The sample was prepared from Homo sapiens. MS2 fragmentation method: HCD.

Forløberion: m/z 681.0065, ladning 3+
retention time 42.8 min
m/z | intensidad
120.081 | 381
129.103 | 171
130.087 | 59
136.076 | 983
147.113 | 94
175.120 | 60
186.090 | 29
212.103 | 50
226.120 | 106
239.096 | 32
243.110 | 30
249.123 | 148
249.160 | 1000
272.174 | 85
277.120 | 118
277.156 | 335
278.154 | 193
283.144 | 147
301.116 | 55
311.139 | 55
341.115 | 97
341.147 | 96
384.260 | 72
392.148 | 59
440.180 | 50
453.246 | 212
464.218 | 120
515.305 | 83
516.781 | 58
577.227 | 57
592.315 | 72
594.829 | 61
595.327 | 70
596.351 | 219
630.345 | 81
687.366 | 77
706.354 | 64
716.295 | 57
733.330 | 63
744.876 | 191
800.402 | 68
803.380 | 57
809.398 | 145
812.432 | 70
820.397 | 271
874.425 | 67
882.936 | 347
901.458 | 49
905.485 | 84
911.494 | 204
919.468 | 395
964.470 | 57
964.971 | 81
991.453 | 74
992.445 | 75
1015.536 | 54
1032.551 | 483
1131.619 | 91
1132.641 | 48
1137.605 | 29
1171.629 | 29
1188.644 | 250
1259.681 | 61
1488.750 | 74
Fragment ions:
* 147.11 = y1 +K
* 278.15 = y2 +M
* 464.22 = y4 +GE
* 592.32 = y5 +K
* 706.35 = y6 +N
* 820.40 = y7 +N
* 919.47 = y8 +V
* 1032.55 = y9 +I
* 516.78 = y9^2
* 1131.62 = y10 +V
* 1188.64 = y11 +G
* 594.83 = y11^2
* 1259.68 = y12 +A
* 630.35 = y12^2
* 687.37 = y13^2 +N
* 1488.75 = y14 +D
* 744.88 = y14^2
* 809.40 = y15^2 +E
* 882.94 = y16^2 +F
* 964.47 = y17^2 +Y
* 277.16 = b2 +LY
* 129.10 = y1-H2O
* 130.09 = y1-NH3
* 803.38 = y7-NH3
* 901.46 = y8-H2O
* 1015.54 = y9-NH3
* 800.40 = y15-H2O^2
* 874.43 = y16-NH3^2
* 991.45 = b9-H2O
* 992.45 = b9-NH3
* 249.16 = a2
* 243.11 = internal-NAG
* 249.12 = internal-FE-CO
* 277.12 = internal-FE
* 283.14 = internal-YF-CO
* 301.12 = internal-DNA
* 311.14 = internal-YF
* 392.15 = internal-FED
* 440.18 = internal-YFE
* 120.08 = imm(F)
* 136.08 = imm(Y)
* 595.33 = y11^2 iso1
* 964.97 = y17^2 iso1
Leading candidate: LYFEDNAGVIVNNKGEMK (99%)
Elemental formula: C90H141N23O29S | Precursor error: -0.5 ppm | Intensity explained: 81% | Backbone bonds with an ion: 16 of 17 | Taxon: Homo sapiens | Precursor neutral mass: 2039.998 Da | Stretches of unproven order: G15-E16